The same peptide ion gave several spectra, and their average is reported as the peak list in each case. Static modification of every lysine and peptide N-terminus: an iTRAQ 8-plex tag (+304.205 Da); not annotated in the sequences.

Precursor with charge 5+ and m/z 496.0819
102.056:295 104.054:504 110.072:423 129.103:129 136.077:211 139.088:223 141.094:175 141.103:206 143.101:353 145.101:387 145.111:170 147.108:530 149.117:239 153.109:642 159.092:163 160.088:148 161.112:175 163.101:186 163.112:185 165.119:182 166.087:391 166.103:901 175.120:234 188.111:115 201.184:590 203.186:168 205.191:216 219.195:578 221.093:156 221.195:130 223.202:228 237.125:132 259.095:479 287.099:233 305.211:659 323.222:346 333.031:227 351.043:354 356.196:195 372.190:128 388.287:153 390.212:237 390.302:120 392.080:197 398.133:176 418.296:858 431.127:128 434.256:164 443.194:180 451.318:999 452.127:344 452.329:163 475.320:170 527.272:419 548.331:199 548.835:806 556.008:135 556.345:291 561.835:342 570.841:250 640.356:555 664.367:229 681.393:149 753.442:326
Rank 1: LMDKVEN[+0.9840]GNIILHTNR (confidence 90%) or LMDKVENGN[+0.9840]IILHTNR (confidence 10%)
Modified residues: deamidation on N7
Formula: C93[13C]14H182N30[15N]2O32S
Intensity explained: 30%
Source protein: Thioredoxin reductase (trxB, P0A9P4)
Position in protein: 191-206
Taxon: Escherichia coli
Labelled peaks (top candidate): imm E (102.06), imm M (104.05), imm H (110.07), y1 (175.12), N[+0.9840]GN internal (287.10), cleaved tag (305.21), y3 (390.21), a1 (390.30), b1 (418.30), y4 (527.27), b4^2 (548.84), y5 (640.36), b3 (664.37), y6 (753.44)

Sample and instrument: Organism of origin: Escherichia coli. Peptides were fragmented with HCD.